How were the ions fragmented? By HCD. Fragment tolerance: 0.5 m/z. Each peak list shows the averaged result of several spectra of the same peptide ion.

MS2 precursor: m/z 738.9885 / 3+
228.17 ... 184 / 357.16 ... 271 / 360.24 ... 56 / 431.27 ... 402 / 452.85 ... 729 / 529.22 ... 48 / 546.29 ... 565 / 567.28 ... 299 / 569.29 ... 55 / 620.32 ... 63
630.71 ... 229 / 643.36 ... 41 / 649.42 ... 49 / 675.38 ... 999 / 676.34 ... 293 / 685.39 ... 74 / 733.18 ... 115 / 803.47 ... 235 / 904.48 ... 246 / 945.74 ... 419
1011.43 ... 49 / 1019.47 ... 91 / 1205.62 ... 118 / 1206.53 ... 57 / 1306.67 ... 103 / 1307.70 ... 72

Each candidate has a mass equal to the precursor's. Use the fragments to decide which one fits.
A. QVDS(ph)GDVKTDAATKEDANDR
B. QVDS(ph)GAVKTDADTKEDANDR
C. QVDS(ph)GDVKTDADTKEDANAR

It's C: QVDS(ph)GDVKTDADTKEDANAR. Matched b and y ions per candidate: 6 for A, 4 for B and 12 for C.

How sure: 0.85
Not ruled out: QVDSGDVKT(ph)DADTKEDANAR (prob. 0.15)
Fragment assignments (top candidate): 675.38: y_6 | 452.85: y_8(2+) | 546.29: y_5 | 945.74: y_18-H3PO4(2+) | 431.27: y_4 | 567.28: b_5 | 676.34: y_6 isotope | 904.48: y_8 | 803.47: y_7 | 630.71: y_18-H3PO4(3+) | 228.17: b_2 | 1205.62: y_11 | 733.18: p-H2O(3+) | 1306.67: y_12 | 1019.47: y_9 | 1307.70: y_12 isotope | 1206.53: y_11 isotope | 360.24: y_3 | 569.29: y_16(3+) | 529.22: y_5-NH3